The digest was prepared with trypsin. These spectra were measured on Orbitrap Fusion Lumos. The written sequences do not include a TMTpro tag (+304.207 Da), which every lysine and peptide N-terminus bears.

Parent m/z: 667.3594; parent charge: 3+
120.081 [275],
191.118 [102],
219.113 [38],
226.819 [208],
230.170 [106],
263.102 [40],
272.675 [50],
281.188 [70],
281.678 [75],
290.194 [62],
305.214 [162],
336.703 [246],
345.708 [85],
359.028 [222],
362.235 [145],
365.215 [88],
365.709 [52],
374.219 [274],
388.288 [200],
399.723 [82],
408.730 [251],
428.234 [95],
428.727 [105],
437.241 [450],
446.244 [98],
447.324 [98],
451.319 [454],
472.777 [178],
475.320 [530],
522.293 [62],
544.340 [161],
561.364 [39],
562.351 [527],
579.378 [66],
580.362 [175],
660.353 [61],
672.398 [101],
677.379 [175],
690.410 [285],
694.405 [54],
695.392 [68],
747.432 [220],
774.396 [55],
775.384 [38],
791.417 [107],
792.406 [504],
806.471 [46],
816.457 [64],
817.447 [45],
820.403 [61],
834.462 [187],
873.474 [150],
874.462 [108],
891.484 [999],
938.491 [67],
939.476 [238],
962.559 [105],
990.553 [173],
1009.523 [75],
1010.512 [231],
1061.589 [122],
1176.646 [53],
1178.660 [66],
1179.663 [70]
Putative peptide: GLSQGSGVAFDN(-nh3)EK
Chance of being right: 75%
Alternative assignments: none in contention
Neutral mass: 1999.056 Da
Marked peaks:
imm. F	120.081
int AF-CO	191.118
int AF	219.113
int FD	263.102
y(2)-H2O++	281.678
intact tag	305.214
b(1)+	362.235
a(2)+	447.324
y(1)+	451.319
b(2)+	475.320
b(3)-H2O+	544.340
b(3)+	562.351
y(2)+	580.362
y(3)-NH3+	660.353
b(4)-H2O+	672.398
y(3)+	677.379
b(4)+	690.410
b(5)+	747.432
y(4)-H2O+	774.396
y(4)-NH3+	775.384
y(4)+	792.406
a(6)+	806.471
b(6)-H2O+	816.457
b(6)+	834.462
b(7)-H2O+	873.474
b(7)-NH3+	874.462
b(7)+	891.484
y(5)+	939.476
a(8)+	962.559
b(8)+	990.553
y(6)+	1010.512
b(9)+	1061.589